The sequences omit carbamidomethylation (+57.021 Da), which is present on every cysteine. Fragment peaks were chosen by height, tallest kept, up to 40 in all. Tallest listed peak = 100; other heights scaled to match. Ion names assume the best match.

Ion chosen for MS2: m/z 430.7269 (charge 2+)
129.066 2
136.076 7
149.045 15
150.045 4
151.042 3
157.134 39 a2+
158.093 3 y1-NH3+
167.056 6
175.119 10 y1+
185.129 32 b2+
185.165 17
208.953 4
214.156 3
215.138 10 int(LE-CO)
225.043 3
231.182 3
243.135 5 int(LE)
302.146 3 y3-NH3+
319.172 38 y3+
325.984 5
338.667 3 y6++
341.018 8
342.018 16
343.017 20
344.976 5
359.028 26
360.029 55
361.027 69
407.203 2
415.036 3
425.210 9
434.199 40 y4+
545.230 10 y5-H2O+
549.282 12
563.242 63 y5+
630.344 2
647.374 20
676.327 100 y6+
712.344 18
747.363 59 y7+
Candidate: LALEDSGR (99%)
Intensity explained: 55%
Cleavages seen: 6 of 7
Residues whose order the peaks leave open: S6-G7

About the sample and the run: The study covers Spodoptera frugiperda and Trichoplusia ni. Sample conditions: strain: High Five; material: cells; extract: tryptic peptides, high pH reversed-phase prefractionated; method: MaxQuant Andromeda peak list, HCD FTMS. Proteins were digested with trypsin. Charge deconvolution was applied to those fragments whose charge was readable.